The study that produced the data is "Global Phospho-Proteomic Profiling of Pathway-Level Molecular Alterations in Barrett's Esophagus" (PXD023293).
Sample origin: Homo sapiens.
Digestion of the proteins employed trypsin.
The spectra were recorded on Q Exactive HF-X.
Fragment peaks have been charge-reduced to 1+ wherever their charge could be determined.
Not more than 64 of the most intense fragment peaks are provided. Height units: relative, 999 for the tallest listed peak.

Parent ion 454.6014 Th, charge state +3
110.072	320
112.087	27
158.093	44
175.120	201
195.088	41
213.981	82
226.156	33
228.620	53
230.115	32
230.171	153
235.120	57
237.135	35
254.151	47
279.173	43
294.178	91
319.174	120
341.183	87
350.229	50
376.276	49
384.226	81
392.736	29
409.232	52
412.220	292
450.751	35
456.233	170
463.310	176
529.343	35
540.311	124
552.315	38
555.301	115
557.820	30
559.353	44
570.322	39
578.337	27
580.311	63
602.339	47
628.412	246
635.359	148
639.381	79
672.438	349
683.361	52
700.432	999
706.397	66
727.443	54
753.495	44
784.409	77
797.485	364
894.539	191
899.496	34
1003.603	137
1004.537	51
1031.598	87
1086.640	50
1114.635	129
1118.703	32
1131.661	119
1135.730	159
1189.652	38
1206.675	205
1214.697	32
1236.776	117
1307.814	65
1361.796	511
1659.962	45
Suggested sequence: (+229.16)-RGNVAGDSK(+229.16) - 90%
Elemental formula: C51[13C]8H102N16[15N]2O18 | Monoisotopic mass: 1360.7829 Da | Error: -0.4 ppm | Explained intensity: 22% | Cleavages seen: 6 of 8 | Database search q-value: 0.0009 | Observed mass: 1360.782 Da
Fragment assignments:
Imm-R-NH3 112.087
whole tag 230.171
b3²⁺ 279.173
y1 376.276
b6-NH3²⁺ 384.226
b6²⁺ 392.736
y2 463.310
a3 529.343
b3-NH3 540.311
y3 578.337
y4 635.359
b4-NH3 639.381
y5 706.397
b5 727.443
b7 899.496
p 1361.796